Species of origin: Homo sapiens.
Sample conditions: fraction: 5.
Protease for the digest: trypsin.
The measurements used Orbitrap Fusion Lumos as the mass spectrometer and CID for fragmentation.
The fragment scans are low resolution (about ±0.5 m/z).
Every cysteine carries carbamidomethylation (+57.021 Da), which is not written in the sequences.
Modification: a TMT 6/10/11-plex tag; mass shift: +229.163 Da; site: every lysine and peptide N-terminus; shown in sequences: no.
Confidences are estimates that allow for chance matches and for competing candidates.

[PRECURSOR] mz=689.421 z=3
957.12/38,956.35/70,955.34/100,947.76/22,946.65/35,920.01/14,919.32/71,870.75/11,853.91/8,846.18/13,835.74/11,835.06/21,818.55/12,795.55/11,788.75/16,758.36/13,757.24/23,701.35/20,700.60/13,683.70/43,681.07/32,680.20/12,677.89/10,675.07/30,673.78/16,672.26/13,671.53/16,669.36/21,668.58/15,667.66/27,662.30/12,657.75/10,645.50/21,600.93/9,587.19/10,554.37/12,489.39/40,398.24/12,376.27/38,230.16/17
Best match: PAGVLGAVNKPLSATGR, high, 99%
Modified residues: only the fixed ones; Calculated mass: 2065.2414 Da; Species: Homo sapiens; Residues the ladder does not order: G3-V4, V8-K10, P11-L12, S13-G16
Ion assignments:
957.12/38 = none,956.35/70 = none,955.34/100 = none,947.76/22 = none,946.65/35 = b16++,920.01/14 = none,919.32/71 = none,870.75/11 = y16++,853.91/8 = none,846.18/13 = none,835.74/11 = none,835.06/21 = y15++,818.55/12 = none,795.55/11 = b7,788.75/16 = b12++,758.36/13 = none,757.24/23 = y13++,701.35/20 = y7,700.60/13 = y12++,683.70/43 = none,681.07/32 = none,680.20/12 = none,677.89/10 = none,675.07/30 = none,673.78/16 = none,672.26/13 = y11++,671.53/16 = none,669.36/21 = none,668.58/15 = none,667.66/27 = none,662.30/12 = none,657.75/10 = none,645.50/21 = none,600.93/9 = none,587.19/10 = y9++ or y6-NH3,554.37/12 = b4,489.39/40 = none,398.24/12 = b2,376.27/38 = none,230.16/17 = none